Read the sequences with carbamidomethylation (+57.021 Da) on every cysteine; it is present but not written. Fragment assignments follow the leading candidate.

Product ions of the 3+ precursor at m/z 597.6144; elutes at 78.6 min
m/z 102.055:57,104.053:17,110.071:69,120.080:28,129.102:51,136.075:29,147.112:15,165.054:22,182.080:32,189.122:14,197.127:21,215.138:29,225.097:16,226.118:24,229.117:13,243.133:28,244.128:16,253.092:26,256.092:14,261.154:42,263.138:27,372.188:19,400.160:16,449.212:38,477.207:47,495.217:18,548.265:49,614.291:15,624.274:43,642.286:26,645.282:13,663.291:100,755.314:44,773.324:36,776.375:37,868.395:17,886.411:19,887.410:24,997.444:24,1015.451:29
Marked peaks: 147.112: y1 +K | 261.154: y2 +N | 548.265: y5 +GTE | 663.291: y6 +D | 776.375: y7 +L | 243.133: b2 +EI | 495.217: b4 +DH | 642.286: b5 +F | 773.324: b6 +M | 886.411: b7 +L | 1015.451: b8 +E | 129.102: y1-H2O | 244.128: y2-NH3 | 372.188: y3-H2O | 645.282: y6-H2O | 887.410: y8-H2O | 477.207: b4-H2O | 624.274: b5-H2O | 755.314: b6-H2O | 868.395: b7-H2O | 997.444: b8-H2O | 102.055: a1 | 215.138: a2 | 614.291: a5 | 225.097: internal-DH-CO | 229.117: internal-ID | 253.092: internal-DH | 400.160: internal-DHF | 104.053: imm(M) | 110.071: imm(H) | 120.080: imm(F)
Candidate: EIDHFMLELDGTENK - 0.99
Modifications: none
Molecular formula: C77H119N19O28S
Calculated monoisotopic mass: 1789.8193 Da
Mass error: +1.2 ppm
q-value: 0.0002
Neutral mass: 1789.821 Da

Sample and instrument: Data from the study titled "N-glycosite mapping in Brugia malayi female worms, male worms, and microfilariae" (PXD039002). Material from Brugia malayi was analysed. The sample: material: whole worms; time: adult female; treatment: PNGase F deglycosylation in 18O water; extract: total tryptic peptides (no enrichment). Protease: trypsin. Peptides were fragmented with HCD and the spectra were recorded on Q Exactive.